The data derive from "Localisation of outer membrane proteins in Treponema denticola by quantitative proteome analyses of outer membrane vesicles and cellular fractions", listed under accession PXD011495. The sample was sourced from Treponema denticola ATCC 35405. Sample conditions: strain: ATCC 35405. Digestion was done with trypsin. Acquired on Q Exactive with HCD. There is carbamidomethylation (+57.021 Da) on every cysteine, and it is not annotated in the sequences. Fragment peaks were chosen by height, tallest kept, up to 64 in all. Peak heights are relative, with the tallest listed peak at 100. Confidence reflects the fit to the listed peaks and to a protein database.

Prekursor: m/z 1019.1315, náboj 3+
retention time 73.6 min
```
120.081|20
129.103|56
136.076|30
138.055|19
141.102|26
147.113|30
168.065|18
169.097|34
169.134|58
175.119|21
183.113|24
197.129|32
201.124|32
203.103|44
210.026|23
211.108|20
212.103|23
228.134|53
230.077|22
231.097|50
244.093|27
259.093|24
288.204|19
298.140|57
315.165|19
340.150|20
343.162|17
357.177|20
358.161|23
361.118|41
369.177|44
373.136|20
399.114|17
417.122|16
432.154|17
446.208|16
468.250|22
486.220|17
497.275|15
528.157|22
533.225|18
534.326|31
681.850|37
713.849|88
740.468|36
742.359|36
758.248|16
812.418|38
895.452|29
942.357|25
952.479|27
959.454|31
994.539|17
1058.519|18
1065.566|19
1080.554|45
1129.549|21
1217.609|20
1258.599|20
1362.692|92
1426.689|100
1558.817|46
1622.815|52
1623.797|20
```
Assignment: TEEGDDELAMGGDIPVPAEAVM(ox)YDTASKK (0.90)
PTMs: oxidation on M22 | Elemental formula: C128H203N31O51S2 | Calculated mass: 3054.3686 Da | Precursor mass error: +1.3 ppm | Intensity explained: 54% | Bond coverage: 10 of 28 | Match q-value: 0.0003 | Measured neutral mass: 3054.373 Da | Order not shown by the fragments: T1-E2, E3-I14, P15-V16, P17-A18, Y23-D24, T25-K28
Peak labels: 129.103 y1-H2O+, 136.076 immonium Y, 147.113 y1+, 203.103 a2+, 230.077 GGD internal, 231.097 b2+, 298.140 PAE internal, 340.150 DEL-H2O internal, 343.162 GGDI internal, 358.161 DEL internal, 361.118 MGGD internal, 369.177 PAEA internal, 534.326 y5+, 681.850 y13-CH4SO++, 713.849 y13++, 758.248 b7-H2O+, 812.418 y7+, 895.452 y8-CH4SO+, 959.454 y8+, 1058.519 y9+, 1065.566 y10-CH4SO+, 1129.549 y10+, 1258.599 y11+, 1362.692 y13-CH4SO+, 1426.689 y13+, 1558.817 y15-CH4SO+, 1622.815 y15+